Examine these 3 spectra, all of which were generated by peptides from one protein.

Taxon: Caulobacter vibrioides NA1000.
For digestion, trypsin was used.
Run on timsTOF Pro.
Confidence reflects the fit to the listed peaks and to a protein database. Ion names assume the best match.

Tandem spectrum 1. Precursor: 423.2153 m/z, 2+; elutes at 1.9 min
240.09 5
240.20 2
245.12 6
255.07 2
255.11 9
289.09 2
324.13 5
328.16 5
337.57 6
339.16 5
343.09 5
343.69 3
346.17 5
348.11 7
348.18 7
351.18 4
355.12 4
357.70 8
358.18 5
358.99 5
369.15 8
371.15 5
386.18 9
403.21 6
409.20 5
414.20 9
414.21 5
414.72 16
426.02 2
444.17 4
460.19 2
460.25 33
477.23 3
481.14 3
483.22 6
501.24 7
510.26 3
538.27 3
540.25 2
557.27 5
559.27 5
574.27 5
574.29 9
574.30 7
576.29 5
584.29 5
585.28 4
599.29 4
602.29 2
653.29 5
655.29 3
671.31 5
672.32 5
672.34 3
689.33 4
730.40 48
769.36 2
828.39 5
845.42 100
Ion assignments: y4 = 460.25, y5 +N = 574.30, y6 +R = 730.40, b3 +DRN = 386.18, b4 +P = 483.22, b6 +TS = 671.31, y2-NH3 = 245.12, y3-NH3 = 346.17, y5-NH3 = 557.27, b2-NH3 = 255.11, b3-NH3 = 369.15, b6-H2O = 653.29, a3 = 358.18, prec-H2O 2+ = 414.21, prec = 845.42
Suggested sequence: DRNPTSR
Probability: 98%
Next best: none close

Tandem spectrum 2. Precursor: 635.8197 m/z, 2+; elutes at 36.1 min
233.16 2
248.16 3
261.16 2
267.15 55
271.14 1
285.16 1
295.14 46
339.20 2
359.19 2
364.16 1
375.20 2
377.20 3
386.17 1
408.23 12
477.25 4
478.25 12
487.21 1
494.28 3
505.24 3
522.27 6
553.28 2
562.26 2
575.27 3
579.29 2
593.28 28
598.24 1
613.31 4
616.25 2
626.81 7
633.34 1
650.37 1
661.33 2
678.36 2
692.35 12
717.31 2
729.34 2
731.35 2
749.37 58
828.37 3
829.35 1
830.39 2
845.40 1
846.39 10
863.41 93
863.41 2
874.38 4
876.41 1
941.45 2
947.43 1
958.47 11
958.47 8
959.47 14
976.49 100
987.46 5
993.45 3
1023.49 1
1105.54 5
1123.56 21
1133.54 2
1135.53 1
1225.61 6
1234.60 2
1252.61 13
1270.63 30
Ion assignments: y2 +TK = 248.16, y3 +E = 377.20, y4 +T = 478.25, y5 +D = 593.28, y6 +V = 692.35, y7 +G = 749.37, y8 +N = 863.41, y9 +L = 976.49, y10 +F = 1123.56, b2 +FF = 295.14, b3 +L = 408.23, b4 +N = 522.27, b5 +G = 579.29, b6 +V = 678.36, b9 +DTE = 1023.49, y3-H2O = 359.19, y5-H2O = 575.27, y7-H2O = 731.35, y8-H2O = 845.40, y8-NH3 = 846.39, y9-H2O = 958.47, y9-NH3 = 959.47, y10-H2O = 1105.54, y10-H2O 2+ = 553.28, b4-NH3 = 505.24, b5-NH3 = 562.26, b6-NH3 = 661.33, a2 = 267.15, a4 = 494.28, a6 = 650.37, prec-H2O 2+ = 626.81, prec = 1270.63, int. FL-CO = 233.16, int. FL = 261.16, int. NGV = 271.14, int. LNG = 285.16, int. FLN = 375.20, int. NGVD = 386.17
Suggested sequence: FFLNGVDTETK
Probability: 99%
Next best: none close

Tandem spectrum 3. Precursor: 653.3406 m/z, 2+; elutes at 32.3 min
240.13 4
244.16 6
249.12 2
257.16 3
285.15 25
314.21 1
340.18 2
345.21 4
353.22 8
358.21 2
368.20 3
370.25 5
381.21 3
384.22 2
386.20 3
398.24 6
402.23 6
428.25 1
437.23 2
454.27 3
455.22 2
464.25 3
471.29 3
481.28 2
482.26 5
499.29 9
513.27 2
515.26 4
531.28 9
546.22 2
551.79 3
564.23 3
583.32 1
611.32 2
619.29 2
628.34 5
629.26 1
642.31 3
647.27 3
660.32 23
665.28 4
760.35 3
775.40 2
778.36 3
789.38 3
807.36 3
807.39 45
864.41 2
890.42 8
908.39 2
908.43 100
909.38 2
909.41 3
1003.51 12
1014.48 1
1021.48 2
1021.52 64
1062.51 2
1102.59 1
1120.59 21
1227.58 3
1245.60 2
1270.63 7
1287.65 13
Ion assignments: y2 +PK = 244.16, y3 +T = 345.21, y4 +G = 402.23, y5 +E = 531.28, y6 +E = 660.32, y7 +F = 807.39, y8 +T = 908.43, y9 +L = 1021.52, y10 +V = 1120.59, b3 +ANV = 285.15, b4 +L = 398.24, b5 +T = 499.29, b7 +FE = 775.40, b10 +EGT = 1062.51, y4-H2O = 384.22, y5-H2O = 513.27, y6-H2O = 642.31, y7-H2O = 789.38, y8-H2O = 890.42, y9-H2O = 1003.51, y10-H2O = 1102.59, y10-H2O 2+ = 551.79, b4-NH3 = 381.21, b5-H2O = 481.28, b5-NH3 = 482.26, b6-H2O = 628.34, a3 = 257.16, a4 = 370.25, a5 = 471.29, int. TF = 249.12, int. VLT = 314.21
Suggested sequence: ANVLTFEEGTPK
Probability: 99%
Next best: none close

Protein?
TonB-dependent outer membrane receptor (CCNA_01738, A0A0H3C848).

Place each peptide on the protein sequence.
DRNPTSR (235-241), FFLNGVDTETK (626-636), ANVLTFEEGTPK (689-700).

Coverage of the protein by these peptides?
30 of its 809 residues (4%).